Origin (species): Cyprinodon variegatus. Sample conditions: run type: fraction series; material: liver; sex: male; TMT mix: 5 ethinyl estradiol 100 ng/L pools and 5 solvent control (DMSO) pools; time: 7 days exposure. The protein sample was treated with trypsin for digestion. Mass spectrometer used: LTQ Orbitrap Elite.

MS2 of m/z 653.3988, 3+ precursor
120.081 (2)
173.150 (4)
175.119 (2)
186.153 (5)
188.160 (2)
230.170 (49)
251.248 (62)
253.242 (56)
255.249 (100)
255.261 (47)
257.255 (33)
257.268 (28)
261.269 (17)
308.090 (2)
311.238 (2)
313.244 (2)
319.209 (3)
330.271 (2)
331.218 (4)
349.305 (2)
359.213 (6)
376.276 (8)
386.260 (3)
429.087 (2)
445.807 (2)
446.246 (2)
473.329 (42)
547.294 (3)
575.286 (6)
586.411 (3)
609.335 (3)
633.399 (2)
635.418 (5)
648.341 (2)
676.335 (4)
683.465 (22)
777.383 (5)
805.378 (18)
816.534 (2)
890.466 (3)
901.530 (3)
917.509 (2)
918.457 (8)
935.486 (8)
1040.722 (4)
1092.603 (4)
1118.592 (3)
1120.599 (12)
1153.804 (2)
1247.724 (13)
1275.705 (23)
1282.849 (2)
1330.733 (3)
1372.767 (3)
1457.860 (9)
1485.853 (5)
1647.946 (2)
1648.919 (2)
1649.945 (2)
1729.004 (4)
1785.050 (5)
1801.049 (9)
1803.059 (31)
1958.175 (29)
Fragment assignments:
mz,ion
376.276,y_1 +K[TMT6plex]
473.329,y_2 +P
586.411,y_3 +L
683.465,y_4 +P
1040.722,y_5 +K[TMT6plex]
1153.804,y_6 +L
1282.849,y_7 +E
359.213,b_1 +[TMT6plex]-E
446.246,b_2 +S
575.286,b_3 +E
676.335,b_4 +T
805.378,b_5 +E
918.457,b_6 +L
1275.705,b_7 +K[TMT6plex]
1372.767,b_8 +P
1485.853,b_9 +L
331.218,a_1
547.294,a_3
648.341,a_4
777.383,a_5
890.466,a_6
1247.724,a_7
1457.860,a_9
1958.175,prec
230.170,cleaved tag
Candidates, best first: {"[TMT6plex]-ESETELK[TMT6plex]PLPK[TMT6plex]": "very high"}
PTMs: a TMT 6/10/11-plex tag on the N-terminus, a TMT 6/10/11-plex tag on K7 and a TMT 6/10/11-plex tag on K11 | Formula: C80[13C]12H155N16[15N]3O26 | Mass error: +2.1 ppm | Intensity explained: 36% | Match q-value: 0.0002 | Order not shown by the fragments: none